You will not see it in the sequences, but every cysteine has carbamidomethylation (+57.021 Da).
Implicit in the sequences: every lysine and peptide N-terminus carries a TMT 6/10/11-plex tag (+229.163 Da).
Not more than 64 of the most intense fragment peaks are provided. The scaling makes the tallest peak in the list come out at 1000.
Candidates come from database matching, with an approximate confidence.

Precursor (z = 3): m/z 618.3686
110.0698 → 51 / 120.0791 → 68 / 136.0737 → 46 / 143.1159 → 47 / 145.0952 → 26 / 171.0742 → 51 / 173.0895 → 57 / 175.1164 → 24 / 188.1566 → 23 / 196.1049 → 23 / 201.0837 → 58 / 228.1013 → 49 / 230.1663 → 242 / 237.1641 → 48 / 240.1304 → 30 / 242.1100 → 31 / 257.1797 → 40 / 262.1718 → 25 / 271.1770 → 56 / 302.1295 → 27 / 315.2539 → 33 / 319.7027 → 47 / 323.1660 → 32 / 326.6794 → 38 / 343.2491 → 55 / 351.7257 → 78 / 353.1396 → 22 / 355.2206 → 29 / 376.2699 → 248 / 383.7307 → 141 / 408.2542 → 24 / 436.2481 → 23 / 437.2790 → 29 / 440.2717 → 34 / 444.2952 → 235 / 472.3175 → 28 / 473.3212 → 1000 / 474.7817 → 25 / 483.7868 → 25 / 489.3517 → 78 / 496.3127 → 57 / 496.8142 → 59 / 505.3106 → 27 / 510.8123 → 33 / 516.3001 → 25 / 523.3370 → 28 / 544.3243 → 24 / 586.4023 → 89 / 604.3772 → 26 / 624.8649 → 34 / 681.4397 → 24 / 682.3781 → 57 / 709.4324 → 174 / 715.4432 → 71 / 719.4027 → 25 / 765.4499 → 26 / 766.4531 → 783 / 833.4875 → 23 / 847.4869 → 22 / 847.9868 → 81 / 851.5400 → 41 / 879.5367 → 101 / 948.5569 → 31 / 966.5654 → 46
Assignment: LTPPAGISTAEIPK (0.99)
Molecular formula: C79[13C]8H147N17[15N]2O24 | Theoretical neutral mass: 1852.1075 Da | Precursor mass error: -12.7 ppm | Bonds covered: 10 of 13 | Source protein: PR domain zinc finger protein 2 (Prdm2, A2A7B5) | Location: 696-709 | Taxon: Mus musculus | Observed mass: 1852.084 Da
What each peak is:
- internal TA-CO, 145.0952
- internal TA, 173.0895
- internal AE, 201.0837
- whole tag, 230.1663
- y(2)++, 237.1641
- internal TAE, 302.1295
- a(1), 315.2539
- internal PPAG, 323.1660
- b(1), 343.2491
- y(1), 376.2699
- internal PPAGI, 436.2481
- b(2), 444.2952
- y(2), 473.3212
- b(3)-H2O, 523.3370
- y(8)++, 544.3243
- y(3), 586.4023
- a(5), 681.4397
- b(5), 709.4324
- y(4), 715.4432
- b(6), 766.4531
- a(7), 851.5400
- b(7), 879.5367
- b(8)-H2O, 948.5569
- b(8), 966.5654

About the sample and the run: Organism of origin: Mus musculus. Sample details: run type: fraction series; material: striatum; mixed conditions: vehicle + L-dopa and sitagliptin + L-dopa; fraction: fraction 09. The protease used was trypsin. Instrument = Orbitrap Exploris 240; fragmentation = HCD.